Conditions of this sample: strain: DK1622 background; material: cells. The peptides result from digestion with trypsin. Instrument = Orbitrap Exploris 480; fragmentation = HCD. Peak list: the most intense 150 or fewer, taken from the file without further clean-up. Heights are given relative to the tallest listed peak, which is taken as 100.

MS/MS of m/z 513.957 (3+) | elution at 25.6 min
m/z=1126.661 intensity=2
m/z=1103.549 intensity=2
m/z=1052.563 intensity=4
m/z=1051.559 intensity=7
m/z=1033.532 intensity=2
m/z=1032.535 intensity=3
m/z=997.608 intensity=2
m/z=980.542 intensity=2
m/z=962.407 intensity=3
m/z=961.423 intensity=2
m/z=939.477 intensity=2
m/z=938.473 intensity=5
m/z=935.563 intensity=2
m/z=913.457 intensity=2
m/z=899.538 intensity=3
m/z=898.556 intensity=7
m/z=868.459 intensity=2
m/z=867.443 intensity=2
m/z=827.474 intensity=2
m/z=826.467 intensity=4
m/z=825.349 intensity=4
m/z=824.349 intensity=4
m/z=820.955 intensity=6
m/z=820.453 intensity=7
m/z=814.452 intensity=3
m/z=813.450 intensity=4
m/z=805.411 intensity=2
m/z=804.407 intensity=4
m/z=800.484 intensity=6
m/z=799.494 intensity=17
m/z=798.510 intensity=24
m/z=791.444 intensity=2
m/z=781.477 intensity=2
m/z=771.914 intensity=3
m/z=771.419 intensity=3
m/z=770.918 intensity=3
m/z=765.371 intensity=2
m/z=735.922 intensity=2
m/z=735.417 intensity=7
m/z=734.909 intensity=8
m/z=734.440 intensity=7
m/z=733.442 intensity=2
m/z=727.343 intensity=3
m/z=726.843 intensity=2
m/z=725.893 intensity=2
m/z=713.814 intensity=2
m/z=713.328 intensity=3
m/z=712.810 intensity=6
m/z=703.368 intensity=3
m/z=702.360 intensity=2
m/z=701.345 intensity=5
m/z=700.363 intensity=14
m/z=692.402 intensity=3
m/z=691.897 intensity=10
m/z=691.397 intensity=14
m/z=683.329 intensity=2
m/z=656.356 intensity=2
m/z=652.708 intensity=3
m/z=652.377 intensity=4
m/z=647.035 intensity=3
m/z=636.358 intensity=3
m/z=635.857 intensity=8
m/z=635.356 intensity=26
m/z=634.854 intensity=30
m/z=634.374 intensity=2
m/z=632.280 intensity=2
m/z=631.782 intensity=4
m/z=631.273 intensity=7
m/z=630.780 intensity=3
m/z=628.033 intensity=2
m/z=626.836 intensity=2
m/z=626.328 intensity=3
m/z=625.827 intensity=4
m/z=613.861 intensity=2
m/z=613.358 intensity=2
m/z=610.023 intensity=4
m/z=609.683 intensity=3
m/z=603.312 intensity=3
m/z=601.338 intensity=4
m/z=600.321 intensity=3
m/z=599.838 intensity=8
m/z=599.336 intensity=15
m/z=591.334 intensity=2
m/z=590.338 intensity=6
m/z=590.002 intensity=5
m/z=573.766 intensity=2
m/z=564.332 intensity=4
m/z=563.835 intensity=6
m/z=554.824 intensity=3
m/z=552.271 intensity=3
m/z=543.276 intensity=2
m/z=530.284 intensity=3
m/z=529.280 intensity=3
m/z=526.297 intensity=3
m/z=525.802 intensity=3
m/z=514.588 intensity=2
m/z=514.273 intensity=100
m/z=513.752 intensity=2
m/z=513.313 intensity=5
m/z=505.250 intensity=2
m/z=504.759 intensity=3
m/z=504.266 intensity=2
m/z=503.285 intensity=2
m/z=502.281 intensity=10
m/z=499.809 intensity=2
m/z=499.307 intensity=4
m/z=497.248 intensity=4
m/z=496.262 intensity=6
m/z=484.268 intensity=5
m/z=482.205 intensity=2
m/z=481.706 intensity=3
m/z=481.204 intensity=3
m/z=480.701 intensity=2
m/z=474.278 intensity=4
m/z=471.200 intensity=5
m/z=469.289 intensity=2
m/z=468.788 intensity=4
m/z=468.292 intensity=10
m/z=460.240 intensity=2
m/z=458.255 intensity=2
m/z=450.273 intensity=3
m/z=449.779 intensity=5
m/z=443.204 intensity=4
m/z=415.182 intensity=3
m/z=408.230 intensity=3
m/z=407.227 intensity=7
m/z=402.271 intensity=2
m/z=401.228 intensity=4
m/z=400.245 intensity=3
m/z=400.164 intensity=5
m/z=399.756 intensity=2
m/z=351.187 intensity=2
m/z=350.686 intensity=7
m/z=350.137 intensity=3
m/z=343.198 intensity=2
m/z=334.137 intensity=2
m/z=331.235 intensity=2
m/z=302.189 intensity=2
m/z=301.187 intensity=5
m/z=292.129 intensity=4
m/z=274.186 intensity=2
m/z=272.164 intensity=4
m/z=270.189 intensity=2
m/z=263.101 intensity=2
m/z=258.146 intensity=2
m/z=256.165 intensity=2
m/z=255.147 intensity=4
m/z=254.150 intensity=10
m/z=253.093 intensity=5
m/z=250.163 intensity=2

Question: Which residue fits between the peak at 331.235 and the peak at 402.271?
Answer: Measured gap 71.036 versus residue mass 71.037: a match to alanine (A).

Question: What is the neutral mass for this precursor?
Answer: Evaluating 3 × (m/z − 1.00728) gives 1538.849 Da.

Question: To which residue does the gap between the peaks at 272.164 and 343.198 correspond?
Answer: A residue mass of 71.037, that of alanine (A), matches the observed gap of 71.034.

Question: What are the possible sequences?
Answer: ASLAFDHPTVVALAK 99%

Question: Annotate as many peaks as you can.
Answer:
331.235,y3
402.271,y4
798.510,y8
399.756,y8(2+)
935.563,y9
468.292,y9(2+)
525.802,y10(2+)
599.336,y11(2+)
634.854,y12(2+)
691.397,y13(2+)
734.909,y14(2+)
272.164,b3
343.198,b4
781.477,y8-17
254.150,b3-18
256.165,int ALA
400.164,int FDH
471.200,int AFDH
599.838,y11(2+) iso1
635.356,y12(2+) iso1
635.857,y12(2+) iso2
636.358,y12(2+) iso3
691.897,y13(2+) iso1
692.402,y13(2+) iso2
735.417,y14(2+) iso1
735.922,y14(2+) iso2

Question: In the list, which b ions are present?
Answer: b3 and b4.

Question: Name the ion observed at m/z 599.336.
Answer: m/z 599.336 represents y11(2+), namely the last 11 residues (FDHPTVVALAK), charge 2+.

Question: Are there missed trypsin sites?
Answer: Missed sites: 0.